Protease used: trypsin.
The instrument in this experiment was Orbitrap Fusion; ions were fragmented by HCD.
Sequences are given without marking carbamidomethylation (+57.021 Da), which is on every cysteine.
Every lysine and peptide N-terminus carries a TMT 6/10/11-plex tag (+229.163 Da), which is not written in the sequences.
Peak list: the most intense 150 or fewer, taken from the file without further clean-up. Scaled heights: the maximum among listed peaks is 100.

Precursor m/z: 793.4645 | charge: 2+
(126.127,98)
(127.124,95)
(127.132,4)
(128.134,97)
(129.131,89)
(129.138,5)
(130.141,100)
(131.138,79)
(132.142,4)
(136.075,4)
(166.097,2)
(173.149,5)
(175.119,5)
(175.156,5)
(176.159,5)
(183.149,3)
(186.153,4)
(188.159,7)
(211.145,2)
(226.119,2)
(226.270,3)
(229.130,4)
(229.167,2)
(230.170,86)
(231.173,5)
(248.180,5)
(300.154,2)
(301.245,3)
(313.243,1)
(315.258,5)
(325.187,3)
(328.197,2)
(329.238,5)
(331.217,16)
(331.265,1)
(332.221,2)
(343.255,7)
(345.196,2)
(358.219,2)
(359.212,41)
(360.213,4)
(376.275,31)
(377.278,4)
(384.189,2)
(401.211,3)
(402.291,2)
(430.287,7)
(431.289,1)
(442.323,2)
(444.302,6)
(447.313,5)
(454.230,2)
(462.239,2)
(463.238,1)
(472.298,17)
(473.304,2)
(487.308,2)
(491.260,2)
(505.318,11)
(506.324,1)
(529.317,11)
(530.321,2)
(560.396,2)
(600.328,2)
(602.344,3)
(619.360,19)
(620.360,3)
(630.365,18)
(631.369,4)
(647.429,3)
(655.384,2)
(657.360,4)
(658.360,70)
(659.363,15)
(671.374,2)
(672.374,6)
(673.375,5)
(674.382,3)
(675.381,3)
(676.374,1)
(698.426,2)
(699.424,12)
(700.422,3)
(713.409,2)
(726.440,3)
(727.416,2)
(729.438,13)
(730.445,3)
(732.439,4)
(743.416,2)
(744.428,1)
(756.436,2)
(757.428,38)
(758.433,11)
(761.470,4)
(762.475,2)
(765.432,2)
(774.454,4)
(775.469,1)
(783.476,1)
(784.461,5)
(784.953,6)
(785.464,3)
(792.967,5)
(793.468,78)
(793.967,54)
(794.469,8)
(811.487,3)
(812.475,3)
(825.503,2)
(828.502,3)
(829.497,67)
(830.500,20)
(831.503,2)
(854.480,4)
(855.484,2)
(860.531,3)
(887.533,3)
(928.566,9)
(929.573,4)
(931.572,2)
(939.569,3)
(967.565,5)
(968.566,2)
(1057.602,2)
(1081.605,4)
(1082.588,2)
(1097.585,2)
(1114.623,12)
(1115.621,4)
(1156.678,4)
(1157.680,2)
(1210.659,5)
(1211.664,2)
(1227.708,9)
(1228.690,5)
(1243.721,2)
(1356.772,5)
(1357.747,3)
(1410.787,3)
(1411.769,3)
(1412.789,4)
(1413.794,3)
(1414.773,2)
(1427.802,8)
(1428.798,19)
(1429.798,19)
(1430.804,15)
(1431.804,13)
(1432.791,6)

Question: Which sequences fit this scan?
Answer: ELGEVPINEK
Match probability: 0.99

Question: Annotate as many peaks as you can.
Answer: [(130.141, "tag reporter"), (126.127, "tag reporter"), (128.134, "tag reporter"), (127.124, "tag reporter"), (129.131, "tag reporter"), (230.170, "intact tag"), (131.138, "tag reporter"), (793.468, "precursor++"), (658.360, "b4"), (829.497, "y5"), (793.967, "precursor++ isotope"), (359.212, "b1"), (757.428, "b5"), (376.275, "y1"), (830.500, "y5 isotope"), (619.360, "y3"), (630.365, "a4"), (472.298, "b2"), (331.217, "a1"), (659.363, "b4 isotope"), (729.438, "a5"), (1114.623, "y8"), (758.433, "b5 isotope"), (529.317, "b3"), (505.318, "y2"), (1227.708, "y9"), (928.566, "y6"), (794.469, "precursor++ 2nd isotope"), (444.302, "a2"), (784.953, "precursor-NH3++"), (1210.659, "b9"), (231.173, "intact tag isotope"), (129.138, "tag reporter"), (967.565, "b7"), (784.461, "precursor-H2O++"), (854.480, "b6"), (360.213, "b1 isotope"), (631.369, "a4 isotope"), (732.439, "y4"), (929.573, "y6 isotope"), (132.142, "tag reporter isotope"), (1081.605, "b8"), (127.132, "tag reporter"), (1115.621, "y8 isotope"), (377.278, "y1 isotope"), (620.360, "y3 isotope"), (183.149, "PI-CO internal"), (730.445, "a5 isotope"), (939.569, "a7"), (325.187, "PIN internal"), (812.475, "y5-NH3"), (811.487, "y5-H2O"), (473.304, "b2 isotope"), (1211.664, "b9 isotope"), (454.230, "PINE internal"), (1057.602, "y7"), (530.321, "b3 isotope"), (300.154, "LGE internal"), (211.145, "PI internal"), (855.484, "b6 isotope"), (831.503, "y5 2nd isotope"), (968.566, "b7 isotope"), (332.221, "a1 isotope"), (487.308, "y2-H2O"), (506.324, "y2 isotope")]

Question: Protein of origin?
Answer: High affinity cAMP-specific and IBMX-insensitive 3',5'-cyclic phosphodiesterase 8A (PDE8A, O60658), residues 259 to 268.

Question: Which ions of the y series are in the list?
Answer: y1, y2, y3, y4, y5, y6, y7, y8 and y9.

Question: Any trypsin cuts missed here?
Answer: Count: 0.